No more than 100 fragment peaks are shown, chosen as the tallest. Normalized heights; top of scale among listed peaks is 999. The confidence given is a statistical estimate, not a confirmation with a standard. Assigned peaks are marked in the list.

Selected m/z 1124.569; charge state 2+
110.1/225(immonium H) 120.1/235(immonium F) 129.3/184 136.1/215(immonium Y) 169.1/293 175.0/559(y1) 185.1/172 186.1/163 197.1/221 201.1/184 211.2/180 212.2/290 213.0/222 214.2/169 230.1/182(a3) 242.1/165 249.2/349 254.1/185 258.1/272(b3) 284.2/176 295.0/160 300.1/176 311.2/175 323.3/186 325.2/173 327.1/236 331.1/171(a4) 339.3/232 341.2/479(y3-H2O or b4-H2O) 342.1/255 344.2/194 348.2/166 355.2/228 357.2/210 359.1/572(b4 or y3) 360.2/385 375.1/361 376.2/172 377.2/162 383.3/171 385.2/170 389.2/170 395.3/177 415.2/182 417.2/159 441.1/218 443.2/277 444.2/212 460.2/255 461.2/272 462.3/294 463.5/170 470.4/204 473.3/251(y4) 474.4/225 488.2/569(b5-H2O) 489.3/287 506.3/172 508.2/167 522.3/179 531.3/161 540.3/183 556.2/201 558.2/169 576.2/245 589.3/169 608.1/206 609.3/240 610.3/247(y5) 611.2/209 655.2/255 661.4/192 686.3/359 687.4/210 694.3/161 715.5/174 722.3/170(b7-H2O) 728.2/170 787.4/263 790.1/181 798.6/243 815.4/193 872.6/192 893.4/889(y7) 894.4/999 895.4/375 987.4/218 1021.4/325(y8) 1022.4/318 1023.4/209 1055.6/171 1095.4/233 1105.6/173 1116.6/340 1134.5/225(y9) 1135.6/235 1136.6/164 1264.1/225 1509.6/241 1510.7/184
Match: SGITFFSPNYLQPWHNALR (98%)
PTMs: none | Elemental formula: C106H150N28O27 | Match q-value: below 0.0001 | Observed mass: 2247.123 Da | Order not fixed by the main ion series: S1-I3, T4-Y10, P13-W14, N16-L18

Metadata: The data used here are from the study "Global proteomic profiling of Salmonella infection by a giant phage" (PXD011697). The origin of the sample is Salmonella phage SPN3US. Cells pelleted, boiled in SDS buffer, separated on 12% SDS-PAGE, each lane cut into six slices, reduced (TCEP), alkylated (iodoacetamide), trypsin digested in gel; HPLC-ESI-MS/MS on Orbitrap Fusion Lumos. Recorded for this sample: material: cells; medium: M9CA medium with glucose. Digestion: trypsin. Spectrometer: Orbitrap Fusion Lumos. MS2 resolution: low (0.5 m/z tolerance).